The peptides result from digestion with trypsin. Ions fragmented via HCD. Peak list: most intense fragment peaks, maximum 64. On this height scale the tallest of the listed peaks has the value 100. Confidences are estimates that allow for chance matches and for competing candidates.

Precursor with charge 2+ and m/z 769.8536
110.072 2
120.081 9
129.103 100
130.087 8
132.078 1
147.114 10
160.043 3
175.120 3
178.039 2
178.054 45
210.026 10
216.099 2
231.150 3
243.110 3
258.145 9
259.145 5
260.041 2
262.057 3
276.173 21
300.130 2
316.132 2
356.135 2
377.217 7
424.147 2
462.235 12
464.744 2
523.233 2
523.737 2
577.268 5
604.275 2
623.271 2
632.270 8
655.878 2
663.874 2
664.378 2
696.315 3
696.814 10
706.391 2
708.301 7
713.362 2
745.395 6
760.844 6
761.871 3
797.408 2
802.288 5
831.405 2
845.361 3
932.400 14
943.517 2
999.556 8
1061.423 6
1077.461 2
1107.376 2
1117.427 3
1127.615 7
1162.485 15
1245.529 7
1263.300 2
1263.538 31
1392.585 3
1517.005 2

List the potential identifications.
FKTTESHMDWEK
Certainty: 99%

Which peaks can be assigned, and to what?
y1	147.114
y3	462.235
y4	577.268
y5	708.301
y6	845.361
y7	932.400
y8	1061.423
y9	1162.485
y11²⁺	696.315
b2	276.173
b3	377.217
b7	831.405
b9	1077.461
b10	1263.538
b10²⁺	632.270
b11	1392.585
y1-H2O	129.103
y1-NH3	130.087
y2-H2O	258.145
b2-NH3	259.145
b10-H2O	1245.529
b10-H2O²⁺	623.271
precursor-H2O²⁺	760.844
WE internal	316.132
immonium H	110.072
immonium F	120.081

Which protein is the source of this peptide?
Nucleolar transcription factor 1 (UBTF, P17480), residues 46 to 57.

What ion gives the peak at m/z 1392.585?
The m/z 1392.585 peak is b11, meaning the first 11 residues (FKTTESHMDWE), charge 1+.